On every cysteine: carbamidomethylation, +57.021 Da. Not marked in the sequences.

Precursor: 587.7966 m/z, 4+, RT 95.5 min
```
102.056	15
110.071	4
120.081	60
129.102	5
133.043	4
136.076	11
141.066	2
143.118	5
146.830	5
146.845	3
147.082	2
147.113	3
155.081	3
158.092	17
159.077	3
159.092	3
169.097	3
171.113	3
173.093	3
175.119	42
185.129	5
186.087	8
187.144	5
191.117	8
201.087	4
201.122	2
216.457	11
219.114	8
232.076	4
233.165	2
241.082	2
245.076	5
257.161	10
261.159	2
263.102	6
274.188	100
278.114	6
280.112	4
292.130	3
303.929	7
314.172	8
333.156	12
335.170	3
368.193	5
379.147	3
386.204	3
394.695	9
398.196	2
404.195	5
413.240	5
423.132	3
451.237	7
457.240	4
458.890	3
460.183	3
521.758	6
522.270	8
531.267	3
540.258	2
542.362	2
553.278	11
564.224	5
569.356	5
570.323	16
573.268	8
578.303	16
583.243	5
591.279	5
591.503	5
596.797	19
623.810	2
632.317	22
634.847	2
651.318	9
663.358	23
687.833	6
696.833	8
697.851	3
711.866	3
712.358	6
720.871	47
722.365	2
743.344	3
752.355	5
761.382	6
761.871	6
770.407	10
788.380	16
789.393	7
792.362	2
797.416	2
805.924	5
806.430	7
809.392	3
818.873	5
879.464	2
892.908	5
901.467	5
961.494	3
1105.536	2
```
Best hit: EAYNLFAVN[+0.9840]GILFNHESPRR (high, 90%)
Chemical formula: C106H158N30O31
Monoisotopic mass: 2347.1709 Da
Precursor error: -5.8 ppm
Intensity explained: 38%
Cleavages seen: 10 of 19
Source protein: GDP-mannose 4,6 dehydratase (Gmds, Q8K0C9)
Protein positions: 195-214
Taxon: Mus musculus
Neutral mass: 2347.157 Da
Order not fixed by the main ion series: E1-A2, Y3-L5, F13-R19
Explained peaks:
175.12,y(1)+
521.76,y(8)++
578.30,y(9)++
634.85,y(10)++
663.36,y(11)++
720.87,y(12)++
770.41,y(13)++
805.92,y(14)++
879.46,y(15)++
201.09,b(2)+
591.28,b(5)+
809.39,b(7)+
158.09,y(1)-NH3+
711.87,y(12)-H2O++
712.36,y(12)-NH3++
797.42,y(14)-NH3++
460.18,b(4)-H2O+
573.27,b(5)-H2O+
792.36,b(7)-NH3+
102.06,a(1)+
173.09,a(2)+
110.07,H immonium
120.08,F immonium
136.08,Y immonium
806.43,y(14)++ iso1

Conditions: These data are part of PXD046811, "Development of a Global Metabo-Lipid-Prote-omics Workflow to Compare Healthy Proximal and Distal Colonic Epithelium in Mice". Origin (species): Mus musculus. Conditions of this sample: genotype: wild type; health: healthy. Digestion enzyme: trypsin. Which instrument and fragmentation? Q Exactive HF-X and HCD.